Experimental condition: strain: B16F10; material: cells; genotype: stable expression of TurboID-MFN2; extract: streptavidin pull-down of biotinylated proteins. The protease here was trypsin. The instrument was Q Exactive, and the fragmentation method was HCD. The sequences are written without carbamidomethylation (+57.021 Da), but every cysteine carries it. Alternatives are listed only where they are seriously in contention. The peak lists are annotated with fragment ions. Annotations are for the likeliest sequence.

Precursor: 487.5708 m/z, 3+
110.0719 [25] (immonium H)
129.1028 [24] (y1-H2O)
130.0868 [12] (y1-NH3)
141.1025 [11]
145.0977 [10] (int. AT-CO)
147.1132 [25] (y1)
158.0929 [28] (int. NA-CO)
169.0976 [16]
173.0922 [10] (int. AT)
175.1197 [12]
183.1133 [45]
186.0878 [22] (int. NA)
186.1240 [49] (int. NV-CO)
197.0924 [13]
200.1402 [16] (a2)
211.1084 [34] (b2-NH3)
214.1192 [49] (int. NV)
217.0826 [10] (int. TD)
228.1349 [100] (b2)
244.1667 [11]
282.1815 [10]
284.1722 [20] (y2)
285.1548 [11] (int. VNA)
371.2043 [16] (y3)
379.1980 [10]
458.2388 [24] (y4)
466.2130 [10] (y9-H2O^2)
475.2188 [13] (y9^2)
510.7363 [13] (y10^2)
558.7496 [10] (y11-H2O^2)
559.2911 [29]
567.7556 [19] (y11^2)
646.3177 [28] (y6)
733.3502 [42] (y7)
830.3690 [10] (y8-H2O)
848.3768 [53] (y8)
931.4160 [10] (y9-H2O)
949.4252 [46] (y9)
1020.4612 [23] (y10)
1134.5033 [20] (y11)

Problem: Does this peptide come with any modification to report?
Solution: Nope.

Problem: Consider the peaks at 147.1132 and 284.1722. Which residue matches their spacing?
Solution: The peaks are 137.0590 apart, matching histidine (H) with residue mass 137.0589.

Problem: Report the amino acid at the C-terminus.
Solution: K (lysine).

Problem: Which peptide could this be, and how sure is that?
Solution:
- LNVNATDSSTSSHK, 0.99

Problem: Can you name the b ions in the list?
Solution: b2.